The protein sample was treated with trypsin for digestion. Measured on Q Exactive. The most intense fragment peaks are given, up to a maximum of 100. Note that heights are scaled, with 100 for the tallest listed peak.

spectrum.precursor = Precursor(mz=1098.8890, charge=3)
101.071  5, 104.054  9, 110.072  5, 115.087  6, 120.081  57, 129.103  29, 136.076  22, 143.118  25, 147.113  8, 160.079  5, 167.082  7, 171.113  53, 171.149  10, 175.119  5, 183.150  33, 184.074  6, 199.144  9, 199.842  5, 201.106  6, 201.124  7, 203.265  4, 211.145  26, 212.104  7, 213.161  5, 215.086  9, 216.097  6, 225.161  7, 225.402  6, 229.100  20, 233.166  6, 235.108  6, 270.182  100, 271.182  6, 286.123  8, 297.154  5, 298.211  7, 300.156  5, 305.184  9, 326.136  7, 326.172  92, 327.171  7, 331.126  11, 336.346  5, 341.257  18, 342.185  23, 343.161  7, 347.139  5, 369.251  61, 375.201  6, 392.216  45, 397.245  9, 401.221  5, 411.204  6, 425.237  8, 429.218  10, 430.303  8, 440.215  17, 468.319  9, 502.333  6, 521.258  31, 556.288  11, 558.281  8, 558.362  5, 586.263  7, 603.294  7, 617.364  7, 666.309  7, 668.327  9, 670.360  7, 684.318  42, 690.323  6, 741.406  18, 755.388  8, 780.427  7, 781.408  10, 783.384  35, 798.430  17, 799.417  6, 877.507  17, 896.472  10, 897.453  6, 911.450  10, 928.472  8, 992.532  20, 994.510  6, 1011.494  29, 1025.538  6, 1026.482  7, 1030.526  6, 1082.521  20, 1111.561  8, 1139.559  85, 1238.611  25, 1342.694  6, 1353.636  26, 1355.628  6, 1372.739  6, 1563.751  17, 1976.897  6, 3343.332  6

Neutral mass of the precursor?
Evaluating 3 × (m/z − 1.00728) gives 3293.645 Da.

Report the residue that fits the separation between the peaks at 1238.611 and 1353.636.
They sit 115.025 apart, and that matches aspartate (D) (residue mass 115.027).

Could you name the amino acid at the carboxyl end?
Lysine, written K.

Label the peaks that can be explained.
M immonium 104.054
F immonium 120.081
y1-H2O 129.103
Y immonium 136.076
a2 143.118
y1 147.113
b2 171.113
int(VV-CO) 171.149
int(PL-CO) 183.150
int(VV) 199.144
int(PM-CO) 201.106
int(LS) 201.124
int(PL) 211.145
int(NP) 212.104
int(IV) 213.161
int(NT) 216.097
int(PM) 229.100
b3 270.182
int(VVV) 298.211
int(ADI) 300.156
y3 305.184
int(PLD) 326.172
int(DNT) 331.126
a4 341.257
int(PML) 342.185
int(DVGA) 343.161
int(NTM) 347.139
b4 369.251
int(LFN) 375.201
y4 392.216
int(PLDV) 425.237
int(MLSP) 429.218
int(NPLD) 440.215
b5 468.319
y5 521.258
int(PMLFN) 603.294
y6-H2O 666.309
y13-H2O^2 668.327
y6 684.318
b8-H2O 780.427
b8-NH3 781.408
y7 783.384
b8 798.430
y8 896.472
b9-H2O 911.450
y9 1011.494
b10-NH3 1025.538
y10 1082.521
b11-H2O 1111.561
y11 1139.559
y12 1238.611
y13 1353.636

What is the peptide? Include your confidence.
AVVVVDNTMLSPMLFNPLDVGADIVYESGTK 99%

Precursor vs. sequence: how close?
Expected m/z 1098.8927; deviation -3.4 ppm.